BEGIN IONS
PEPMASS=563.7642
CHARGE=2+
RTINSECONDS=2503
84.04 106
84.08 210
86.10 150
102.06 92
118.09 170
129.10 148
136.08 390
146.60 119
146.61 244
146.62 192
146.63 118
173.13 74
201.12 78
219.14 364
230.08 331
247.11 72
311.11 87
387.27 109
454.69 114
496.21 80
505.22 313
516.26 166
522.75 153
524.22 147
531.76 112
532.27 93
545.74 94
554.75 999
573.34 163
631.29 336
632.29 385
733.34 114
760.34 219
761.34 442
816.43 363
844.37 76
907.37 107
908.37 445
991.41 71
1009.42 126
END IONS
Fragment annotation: 84.04 -> imm(E-H2O), 86.10 -> imm(L/I), 102.06 -> imm(E), 118.09 -> y1, 136.08 -> imm(Y), 247.11 -> b2-CH4SO, 311.11 -> b2, 387.27 -> y3, 573.34 -> y5, 816.43 -> y7
Ranking:
#1 YM[Oxidation]NEGELRV	99%
Elemental formula: C47H75N13O17S; Theoretical neutral mass: 1125.5125 Da; Precursor error: +1.2 ppm; Share of listed intensity explained: 21%; From protein: Protein deacetylase HDAC6 (HDAC6, Q9UBN7); Residues: 158-166; Protein's organism: Homo sapiens; Observed mass: 1125.514 Da
Probable second peptide in the scan: RMLDDEM[Oxidation]TV (2+, m/z 563.25): 219.14 -> y2, 516.26 -> b4, 631.29 -> b5, 760.34 -> b6, 907.37 -> b7

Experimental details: The sample originates from Homo sapiens. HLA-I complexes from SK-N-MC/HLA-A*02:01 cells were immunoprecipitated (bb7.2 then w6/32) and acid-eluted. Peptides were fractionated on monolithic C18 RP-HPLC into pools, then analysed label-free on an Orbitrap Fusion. Experimental condition: run type: fraction series; strain: SK-N-MC expressing HLA-A*02:01; material: cells; health: Ewing sarcoma; treatment: interferon gamma; dose: 100 IU/mL; time: 24 h; extract: HLA class I peptides (bb7.2 immunoprecipitation); fraction: 8. Which protease was used? None; the peptides were measured undigested. The fragmentation method was HCD, and the measurements were made on Orbitrap Fusion.